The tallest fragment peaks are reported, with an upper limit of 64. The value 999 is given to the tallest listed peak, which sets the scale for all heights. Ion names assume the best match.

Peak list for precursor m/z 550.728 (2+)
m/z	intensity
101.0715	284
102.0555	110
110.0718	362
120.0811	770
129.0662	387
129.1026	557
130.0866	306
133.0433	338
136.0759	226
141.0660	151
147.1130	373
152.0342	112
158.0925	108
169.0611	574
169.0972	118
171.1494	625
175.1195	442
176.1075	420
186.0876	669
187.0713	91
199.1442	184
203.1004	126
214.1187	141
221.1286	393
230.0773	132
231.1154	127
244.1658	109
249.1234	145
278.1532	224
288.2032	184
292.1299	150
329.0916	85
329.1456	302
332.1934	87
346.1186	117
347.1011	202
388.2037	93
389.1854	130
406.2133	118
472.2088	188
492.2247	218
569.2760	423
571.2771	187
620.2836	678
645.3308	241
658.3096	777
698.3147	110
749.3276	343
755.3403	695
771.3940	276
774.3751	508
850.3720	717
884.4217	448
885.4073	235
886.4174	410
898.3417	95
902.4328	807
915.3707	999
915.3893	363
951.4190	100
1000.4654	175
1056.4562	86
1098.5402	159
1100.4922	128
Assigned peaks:
- immonium Q, 101.0715
- immonium E, 102.0555
- y1-H2O, 129.1026
- y1-NH3, 130.0866
- immonium C(cam), 133.0433
- immonium Y, 136.0759
- y1, 147.1130
- a2, 158.0925
- b2-NH3, 169.0611
- b2, 186.0876
- y2, 278.1532
- b3-NH3, 329.0916
- b3, 346.1186
- internal-C[Carbamidomethyl]GE, 347.1011
- y3-H2O, 388.2037
- y3-NH3, 389.1854
- y3, 406.2133
- y4, 569.2760
- y5, 698.3147
- y6, 755.3403
- y7-NH3, 898.3417
- y7, 915.3707
Sequence: GQC[Carbamidomethyl]GEYQMK
Estimated confidence: 0.99
Modifications: carbamidomethylation on C3 | Elemental formula: C44H69N13O16S2 | Calculated monoisotopic mass: 1099.4427 Da | Matched intensity: 35% | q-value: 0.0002 | Measured neutral mass: 1099.441 Da | Residues the ladder does not order: G1-Q2

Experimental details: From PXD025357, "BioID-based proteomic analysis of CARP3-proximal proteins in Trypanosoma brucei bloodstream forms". Sample source (organism): Trypanosoma brucei. Sample details: material: cells; time: bloodstream form. Peptides were generated by digestion with trypsin. Spectra were acquired on Q Exactive. Fragments with a clear isotope pattern were recalculated as singly charged ions.